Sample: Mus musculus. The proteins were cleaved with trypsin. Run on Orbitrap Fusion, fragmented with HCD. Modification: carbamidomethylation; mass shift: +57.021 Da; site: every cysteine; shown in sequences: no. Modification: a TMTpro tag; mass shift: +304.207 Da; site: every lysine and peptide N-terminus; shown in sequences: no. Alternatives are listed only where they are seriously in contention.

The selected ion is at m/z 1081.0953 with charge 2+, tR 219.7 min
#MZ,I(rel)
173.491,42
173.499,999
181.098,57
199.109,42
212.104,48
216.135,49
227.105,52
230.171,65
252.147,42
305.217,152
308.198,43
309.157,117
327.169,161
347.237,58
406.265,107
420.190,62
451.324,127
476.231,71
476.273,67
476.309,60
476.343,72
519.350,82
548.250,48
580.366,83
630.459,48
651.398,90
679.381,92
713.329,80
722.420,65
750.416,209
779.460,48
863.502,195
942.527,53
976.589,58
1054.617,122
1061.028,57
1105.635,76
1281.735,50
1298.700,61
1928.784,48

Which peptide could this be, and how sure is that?
TICAILENYQAEK, confident

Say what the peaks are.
{"305.217": "whole tag", "406.265": "b1", "451.324": "y1", "519.350": "b2", "580.366": "y2", "651.398": "y3", "679.381": "b3", "722.420": "a4", "750.416": "b4", "779.460": "y4", "863.502": "b5", "942.527": "y5", "976.589": "b6", "1105.635": "b7", "1298.700": "y8"}

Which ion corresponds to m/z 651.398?
m/z: 651.398 | Ion: y3 | Description: the last 3 residues (AEK), charge 1+

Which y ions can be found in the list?
y1, y2, y3, y4, y5 and y8.

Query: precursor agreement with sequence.
The calculated m/z is 1081.0946, so the error is +0.7 ppm.